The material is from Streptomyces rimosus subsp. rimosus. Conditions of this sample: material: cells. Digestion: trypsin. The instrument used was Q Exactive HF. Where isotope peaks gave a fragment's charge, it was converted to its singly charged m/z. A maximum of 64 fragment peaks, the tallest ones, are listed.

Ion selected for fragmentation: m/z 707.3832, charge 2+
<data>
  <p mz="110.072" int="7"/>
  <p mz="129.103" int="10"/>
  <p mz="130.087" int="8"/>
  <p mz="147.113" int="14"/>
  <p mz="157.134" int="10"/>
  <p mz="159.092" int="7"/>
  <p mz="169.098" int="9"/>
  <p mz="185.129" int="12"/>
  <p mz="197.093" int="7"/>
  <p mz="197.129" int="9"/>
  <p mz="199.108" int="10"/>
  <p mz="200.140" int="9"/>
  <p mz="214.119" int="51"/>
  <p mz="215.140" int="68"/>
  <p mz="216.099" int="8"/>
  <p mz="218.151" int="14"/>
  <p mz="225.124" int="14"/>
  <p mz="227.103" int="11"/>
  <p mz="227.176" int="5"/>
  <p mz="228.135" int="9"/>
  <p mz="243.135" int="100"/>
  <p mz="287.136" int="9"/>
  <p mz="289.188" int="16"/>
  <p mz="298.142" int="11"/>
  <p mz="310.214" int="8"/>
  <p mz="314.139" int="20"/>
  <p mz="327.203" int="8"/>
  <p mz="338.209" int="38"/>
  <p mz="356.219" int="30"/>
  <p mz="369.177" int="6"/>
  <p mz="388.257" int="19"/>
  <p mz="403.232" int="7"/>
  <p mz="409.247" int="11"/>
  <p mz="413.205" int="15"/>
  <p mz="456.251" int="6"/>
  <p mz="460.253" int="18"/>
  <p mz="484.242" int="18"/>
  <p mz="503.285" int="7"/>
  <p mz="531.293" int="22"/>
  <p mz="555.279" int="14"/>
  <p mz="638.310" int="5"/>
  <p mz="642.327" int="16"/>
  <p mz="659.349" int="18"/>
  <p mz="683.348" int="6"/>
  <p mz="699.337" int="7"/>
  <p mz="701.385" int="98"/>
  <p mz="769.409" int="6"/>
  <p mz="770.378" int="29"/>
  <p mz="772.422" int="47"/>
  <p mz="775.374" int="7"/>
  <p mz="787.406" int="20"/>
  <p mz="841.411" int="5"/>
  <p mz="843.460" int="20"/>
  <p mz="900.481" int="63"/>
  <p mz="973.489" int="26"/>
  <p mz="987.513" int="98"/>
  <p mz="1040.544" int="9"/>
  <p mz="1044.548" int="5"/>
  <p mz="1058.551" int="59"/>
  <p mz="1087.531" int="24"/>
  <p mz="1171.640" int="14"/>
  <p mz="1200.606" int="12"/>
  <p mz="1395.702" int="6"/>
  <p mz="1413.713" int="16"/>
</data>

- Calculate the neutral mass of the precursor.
  By the relation M = (m/z − 1.00728) × 2, M is 1412.752 Da.

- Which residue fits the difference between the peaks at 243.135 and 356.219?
  Difference 113.084, in line with leucine or isoleucine (L/I) (residue mass 113.084).

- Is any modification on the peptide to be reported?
  No, there is none to report.

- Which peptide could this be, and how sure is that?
  ELLASGAAPTDVAAK
Est. probability: 99%
Runners-up: nothing close

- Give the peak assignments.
  147.113: y1
218.151: y2
289.188: y3
388.257: y4
503.285: y5
701.385: y7
772.422: y8
843.460: y9
900.481: y10
987.513: y11
1058.551: y12
1171.640: y13
243.135: b2
356.219: b3
129.103: y1-18
130.087: y1-17
200.140: y2-18
1040.544: y12-18
225.124: b2-18
338.209: b3-18
409.247: b4-18
215.140: a2
157.134: internal-LA-28
169.098: internal-AP
185.129: internal-LA
199.108: internal-PT
216.099: internal-ASG
227.176: internal-LL
287.136: internal-ASGA
413.205: internal-PTDV
484.242: internal-PTDVA
555.279: internal-PTDVAA

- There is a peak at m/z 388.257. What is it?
  Identity of m/z 388.257: y4 - the last 4 residues (VAAK), charge 1+.

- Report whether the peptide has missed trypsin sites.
  None.